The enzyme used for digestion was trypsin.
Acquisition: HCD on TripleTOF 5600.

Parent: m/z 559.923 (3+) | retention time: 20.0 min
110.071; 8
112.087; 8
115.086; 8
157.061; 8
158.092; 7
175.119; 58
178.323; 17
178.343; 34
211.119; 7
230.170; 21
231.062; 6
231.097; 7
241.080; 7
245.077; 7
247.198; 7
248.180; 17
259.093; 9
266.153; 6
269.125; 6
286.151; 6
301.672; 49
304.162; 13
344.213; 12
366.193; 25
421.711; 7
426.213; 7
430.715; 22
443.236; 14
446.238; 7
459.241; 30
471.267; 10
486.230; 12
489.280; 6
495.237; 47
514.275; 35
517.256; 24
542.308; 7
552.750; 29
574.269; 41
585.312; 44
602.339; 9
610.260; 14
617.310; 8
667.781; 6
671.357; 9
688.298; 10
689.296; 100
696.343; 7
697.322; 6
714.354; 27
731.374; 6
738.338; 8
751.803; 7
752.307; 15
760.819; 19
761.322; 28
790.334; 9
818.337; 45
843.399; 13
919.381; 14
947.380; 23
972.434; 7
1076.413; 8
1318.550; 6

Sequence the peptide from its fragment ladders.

Precursor record: m/z 559.923 | charge 3+ | neutral mass 1676.747 Da.

y ladder from the C-terminus, baseline water + proton = 19.018:
y1 175.119: +156.101 = R
y2 304.162: +129.043 = E
y 602.339: +298.177 = a gap that this step does not resolve
y 731.374: +129.035 = E
Last y ion to whole peptide (MH+): 946.38 = a gap that this step does not resolve

The b ladder begins at 1.007 (a proton) and is read from the N-terminus:
b1 344.213: +343.206 = N with the terminal +229.16
b2 459.241: +115.028 = D
b3 574.269: +115.028 = D
b4 689.296: +115.027 = D
b5 818.337: +129.041 = E
b6 947.380: +129.043 = E
b7 1076.413: +129.033 = E

Sequence with mass gaps: [+229.1629]-NDDDEEE[gap 298.177]ER.

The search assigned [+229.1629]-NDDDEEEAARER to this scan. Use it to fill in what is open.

AAR accounts for the 298.177 gap (calc. 298.175).
Peptide mass: 1676.744 Da (calculated).

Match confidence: firm
Assignments: y1 = 175.119; y2 = 304.162; y4^2 = 266.153; y5 = 602.339; y5^2 = 301.672; y6 = 731.374; y6^2 = 366.193; y7^2 = 430.715; y8^2 = 495.237; y9^2 = 552.750; y10^2 = 610.260; y11^2 = 667.781; b1 = 344.213; b2 = 459.241; b3 = 574.269; b4 = 689.296; b5 = 818.337; b6 = 947.380; b7 = 1076.413; y1-NH3 = 158.092; y2-H2O = 286.151; y3-NH3 = 443.236; y4-NH3 = 514.275; y5-NH3 = 585.312; y6-NH3 = 714.354; y7-NH3 = 843.399; y7-H2O^2 = 421.711; y8-NH3 = 972.434; y8-H2O^2 = 486.230; a6 = 919.381; int. DD = 231.062; int. EE-CO = 231.097; int. EE-H2O = 241.080; int. DE = 245.077; int. EE = 259.093; imm R-NH3 = 112.087; cleaved tag = 230.170